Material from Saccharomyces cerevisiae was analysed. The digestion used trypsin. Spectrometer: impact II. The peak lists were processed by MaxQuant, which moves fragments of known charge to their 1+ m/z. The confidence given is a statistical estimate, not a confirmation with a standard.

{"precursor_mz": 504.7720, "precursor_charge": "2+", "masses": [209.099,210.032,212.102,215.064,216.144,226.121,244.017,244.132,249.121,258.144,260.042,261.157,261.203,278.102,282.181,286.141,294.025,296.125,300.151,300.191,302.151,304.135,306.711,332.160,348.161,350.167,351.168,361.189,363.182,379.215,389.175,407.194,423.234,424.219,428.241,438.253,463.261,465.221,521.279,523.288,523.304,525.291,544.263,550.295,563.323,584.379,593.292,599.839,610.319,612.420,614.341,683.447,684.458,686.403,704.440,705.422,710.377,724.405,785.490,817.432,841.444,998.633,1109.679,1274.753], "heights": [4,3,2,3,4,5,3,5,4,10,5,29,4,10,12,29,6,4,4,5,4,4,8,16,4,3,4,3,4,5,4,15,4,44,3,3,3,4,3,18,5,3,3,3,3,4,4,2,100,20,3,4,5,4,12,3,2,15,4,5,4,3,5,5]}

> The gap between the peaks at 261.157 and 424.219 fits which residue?
Difference 163.062, in line with tyrosine (Y) (residue mass 163.063).

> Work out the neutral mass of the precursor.
The m/z less the proton mass (1.00728), all multiplied by 2, is 1007.529 Da.

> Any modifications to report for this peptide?
No.

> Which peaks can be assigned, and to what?
m/z 261.157: y2 +NK
m/z 424.219: y3 +Y
m/z 523.288: y4 +V
m/z 610.319: y5 +S
m/z 286.141: b3 +DGL
m/z 244.132: y2-NH3
m/z 407.194: y3-NH3
m/z 593.292: y5-NH3
m/z 438.253: y8-H2O++
m/z 258.144: a3
m/z 282.181: int(ISV-H2O)
m/z 300.191: int(ISV)

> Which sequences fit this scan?
DGLISVYNK (98%)

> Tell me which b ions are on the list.
b3.

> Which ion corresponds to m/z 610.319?
m/z 610.319 is assigned as y5, that is, the last 5 residues (SVYNK), charge 1+.